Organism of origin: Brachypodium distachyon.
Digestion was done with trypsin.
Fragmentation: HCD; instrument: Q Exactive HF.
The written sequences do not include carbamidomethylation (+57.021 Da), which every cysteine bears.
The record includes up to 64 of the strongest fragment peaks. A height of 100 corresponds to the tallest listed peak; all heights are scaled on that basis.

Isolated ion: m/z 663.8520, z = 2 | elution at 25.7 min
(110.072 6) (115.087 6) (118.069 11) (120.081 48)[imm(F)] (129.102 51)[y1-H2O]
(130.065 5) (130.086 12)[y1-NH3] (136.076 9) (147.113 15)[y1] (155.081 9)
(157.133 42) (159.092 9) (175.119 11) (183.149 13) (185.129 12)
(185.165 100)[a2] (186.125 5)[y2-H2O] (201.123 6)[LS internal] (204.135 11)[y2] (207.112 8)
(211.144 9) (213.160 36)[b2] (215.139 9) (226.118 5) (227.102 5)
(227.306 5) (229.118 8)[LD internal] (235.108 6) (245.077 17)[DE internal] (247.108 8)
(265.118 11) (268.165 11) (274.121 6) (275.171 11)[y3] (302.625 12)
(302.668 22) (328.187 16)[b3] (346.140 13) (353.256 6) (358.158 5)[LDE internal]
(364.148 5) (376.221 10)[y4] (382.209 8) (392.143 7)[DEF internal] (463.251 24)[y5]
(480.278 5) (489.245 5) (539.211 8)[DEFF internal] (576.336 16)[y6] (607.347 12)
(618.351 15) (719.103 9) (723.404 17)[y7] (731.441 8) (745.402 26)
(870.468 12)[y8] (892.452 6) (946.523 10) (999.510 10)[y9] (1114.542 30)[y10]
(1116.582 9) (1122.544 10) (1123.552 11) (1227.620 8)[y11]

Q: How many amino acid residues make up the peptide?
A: Length: 12 residues.

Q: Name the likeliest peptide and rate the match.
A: VLDEFFLSTAGK 99%

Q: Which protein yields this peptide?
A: 5'-deoxynucleotidase (LOC100823883, I1HPU1), residues 226 to 237.

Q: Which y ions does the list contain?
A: y1, y2, y3, y4, y5, y6, y7, y8, y9, y10 and y11.

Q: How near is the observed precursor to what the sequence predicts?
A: The calculated m/z comes out at 663.8506, for an error of +2.1 ppm.

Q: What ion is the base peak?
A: At m/z 185.165: a2, corresponding to the first 2 residues (VL), charge 1+, minus CO.